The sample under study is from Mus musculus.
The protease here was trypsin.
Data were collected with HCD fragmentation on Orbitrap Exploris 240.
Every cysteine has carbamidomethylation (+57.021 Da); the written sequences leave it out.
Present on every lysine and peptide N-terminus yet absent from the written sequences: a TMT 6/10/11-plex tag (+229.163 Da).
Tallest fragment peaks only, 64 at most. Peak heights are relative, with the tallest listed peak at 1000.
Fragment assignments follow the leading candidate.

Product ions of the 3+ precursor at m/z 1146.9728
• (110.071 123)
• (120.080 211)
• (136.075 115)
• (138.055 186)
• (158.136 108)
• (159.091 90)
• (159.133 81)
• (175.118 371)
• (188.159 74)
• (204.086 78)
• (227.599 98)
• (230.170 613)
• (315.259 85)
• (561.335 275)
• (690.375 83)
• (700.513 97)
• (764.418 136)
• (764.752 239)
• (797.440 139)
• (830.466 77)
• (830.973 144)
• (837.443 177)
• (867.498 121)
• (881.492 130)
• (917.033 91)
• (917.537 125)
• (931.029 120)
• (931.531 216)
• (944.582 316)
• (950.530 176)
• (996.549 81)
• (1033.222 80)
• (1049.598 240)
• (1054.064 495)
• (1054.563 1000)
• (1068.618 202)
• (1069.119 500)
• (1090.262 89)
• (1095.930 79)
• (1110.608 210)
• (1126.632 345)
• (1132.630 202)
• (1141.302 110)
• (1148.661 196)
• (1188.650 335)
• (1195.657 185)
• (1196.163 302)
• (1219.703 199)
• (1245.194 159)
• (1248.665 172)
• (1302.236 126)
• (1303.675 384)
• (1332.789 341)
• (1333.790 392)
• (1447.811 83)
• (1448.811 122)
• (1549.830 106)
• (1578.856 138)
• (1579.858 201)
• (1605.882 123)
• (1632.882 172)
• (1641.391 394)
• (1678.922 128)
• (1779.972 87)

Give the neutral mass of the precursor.
3437.897 Da. Working: subtract the proton mass 1.00728 from the m/z, then multiply by 3.

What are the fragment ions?
immonium F (120.080); y1 (175.118); whole tag (230.170); a1 (315.259); y5 (561.335); y6 (690.375); b2 (700.513); y15-H2O++ (830.466); b8++ (830.973); y7 (837.443); b9++ (881.492); b10++ (931.029); b10++ 13C (931.531); b4 (944.582); y8 (950.530); b11++ (996.549); y9 (1049.598); b12++ (1054.064); b12++ 13C (1054.563); y17++ (1068.618); y17++ 13C (1069.119); b13++ (1110.608); precursor-NH3+++ (1141.302); y10 (1148.661); b6 (1188.650); b15++ (1195.657); b15++ 13C (1196.163); y11 (1219.703); b16++ (1245.194); b7 (1303.675); y12 (1332.789); y12 13C (1333.790); y13 (1447.811); y13 13C (1448.811); y14 (1578.856); y14 13C (1579.858); b23++ (1632.882)

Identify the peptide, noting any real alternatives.
IKEDEDDKTVMDLAVVLFETATLR
How sure: very strong

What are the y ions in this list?
y1, y5, y6, y7, y8, y9, y10, y11, y12, y13, y14 and y17.

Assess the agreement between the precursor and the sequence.
Error +0.9 ppm vs. calculated m/z 1146.9718.

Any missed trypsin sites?
Yes, 2: after K2 and K8.